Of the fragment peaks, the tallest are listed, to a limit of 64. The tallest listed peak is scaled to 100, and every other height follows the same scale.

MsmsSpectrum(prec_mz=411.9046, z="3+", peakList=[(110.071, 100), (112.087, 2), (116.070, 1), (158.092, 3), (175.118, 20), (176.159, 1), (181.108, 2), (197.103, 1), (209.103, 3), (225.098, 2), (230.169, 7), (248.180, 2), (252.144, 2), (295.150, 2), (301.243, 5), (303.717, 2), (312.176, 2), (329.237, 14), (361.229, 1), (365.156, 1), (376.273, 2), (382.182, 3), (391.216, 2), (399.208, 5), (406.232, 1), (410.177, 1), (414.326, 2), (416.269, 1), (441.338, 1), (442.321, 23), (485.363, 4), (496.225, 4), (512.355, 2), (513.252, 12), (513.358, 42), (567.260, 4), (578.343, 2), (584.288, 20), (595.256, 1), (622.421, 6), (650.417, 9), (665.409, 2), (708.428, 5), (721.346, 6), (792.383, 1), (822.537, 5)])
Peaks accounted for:
110.071	immonium H
513.358	b3+
442.321	b2+
175.118	y1+
584.288	y5+
329.237	b1+
513.252	y4+
650.417	b4+
230.169	cleaved tag
721.346	y6+
622.421	a4+
301.243	a1+
399.208	y3+
485.363	a3+
496.225	y4-NH3+
567.260	y5-NH3+
382.182	y3-NH3+
209.103	internal AH
158.092	y1-NH3+
295.150	y2-NH3+
312.176	y2+
112.087	immonium R-NH3
225.098	internal SH
414.326	a2+
181.108	internal AH-CO
792.383	y7+
361.229	b5++
410.177	internal HANS
406.232	parent-NH3+++
197.103	internal SH-CO
Peptide: (tmt)-VIAHANSHR, 0.99
Mods: a TMT 6/10/11-plex tag on the N-terminus | Molecular formula: C50[13C]4H89N18[15N]O14 | Calculated monoisotopic mass: 1232.6941 Da | Error: -1.7 ppm | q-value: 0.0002 | Protein: Pyruvate carboxylase (NEMVEDRAFT_v1g178585, A7RIZ1) | Residues: 442-450 | Organism: Nematostella vectensis

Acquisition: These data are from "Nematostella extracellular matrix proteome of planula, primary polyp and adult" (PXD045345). Origin (species): Nematostella vectensis. Protease used: trypsin. Instrument of acquisition: Q Exactive.